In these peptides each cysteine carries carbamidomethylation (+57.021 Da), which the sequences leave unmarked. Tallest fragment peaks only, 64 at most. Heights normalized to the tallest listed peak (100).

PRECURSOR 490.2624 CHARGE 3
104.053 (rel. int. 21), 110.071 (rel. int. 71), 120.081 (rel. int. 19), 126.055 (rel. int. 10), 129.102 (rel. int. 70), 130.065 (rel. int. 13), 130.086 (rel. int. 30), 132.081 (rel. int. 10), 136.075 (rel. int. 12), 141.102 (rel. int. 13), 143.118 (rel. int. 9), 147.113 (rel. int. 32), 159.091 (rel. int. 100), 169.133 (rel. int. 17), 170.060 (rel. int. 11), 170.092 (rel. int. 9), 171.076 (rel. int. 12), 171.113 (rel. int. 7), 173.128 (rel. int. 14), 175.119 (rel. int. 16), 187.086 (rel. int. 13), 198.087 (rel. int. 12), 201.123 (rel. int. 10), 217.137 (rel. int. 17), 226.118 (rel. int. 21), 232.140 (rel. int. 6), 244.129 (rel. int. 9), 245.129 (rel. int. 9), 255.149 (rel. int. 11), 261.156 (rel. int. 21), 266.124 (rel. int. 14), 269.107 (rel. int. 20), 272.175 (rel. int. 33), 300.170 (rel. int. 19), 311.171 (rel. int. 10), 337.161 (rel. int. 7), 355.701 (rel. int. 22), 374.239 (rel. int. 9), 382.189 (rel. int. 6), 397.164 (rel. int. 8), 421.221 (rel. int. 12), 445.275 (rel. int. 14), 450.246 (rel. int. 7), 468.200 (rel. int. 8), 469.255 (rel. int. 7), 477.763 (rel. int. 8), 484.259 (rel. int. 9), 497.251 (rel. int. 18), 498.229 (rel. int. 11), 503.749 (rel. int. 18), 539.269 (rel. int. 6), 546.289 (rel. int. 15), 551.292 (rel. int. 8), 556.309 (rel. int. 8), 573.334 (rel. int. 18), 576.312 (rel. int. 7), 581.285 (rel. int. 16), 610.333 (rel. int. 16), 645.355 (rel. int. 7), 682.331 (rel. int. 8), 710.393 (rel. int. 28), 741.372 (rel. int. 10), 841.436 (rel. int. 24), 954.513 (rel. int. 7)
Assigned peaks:
104.05: Imm-M
110.07: Imm-H
129.10: y1-H2O
130.09: y1-NH3
147.11: y1
159.09: Imm-W
173.13: internal SL-CO
198.09: b2-H2O
201.12: internal SL
244.13: y2-NH3
261.16: y2
266.12: internal HQ
269.11: internal MH
272.18: internal LW-CO
300.17: internal LW
311.17: b3-H2O
337.16: internal HQA
355.70: y6^2
374.24: y3
382.19: internal IMH
397.16: internal MHQ
421.22: y7^2
445.28: y4
450.25: internal HQAL
468.20: internal MHQA
477.76: y8^2
484.26: precursor-H2O^3
497.25: b4-H2O
498.23: b4-NH3
503.75: b8-H2O^2
539.27: b9-H2O^2
556.31: y5-NH3
573.33: y5
610.33: b5-H2O
710.39: y6
741.37: b6-H2O
841.44: y7
954.51: y8
Candidate: QSLWIMHQALNK
How sure: secure, 99%
PTMs: none | Formula: C66H105N19O17S | Calculated monoisotopic mass: 1467.7657 Da | From protein: NADH dehydrogenase [ubiquinone] iron-sulfur protein 2, mitochondrial (ndufs2, A0A8C4IM07)

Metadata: Source species: Dicentrarchus labrax. The protein sample was treated with trypsin for digestion. The data come from Q Exactive.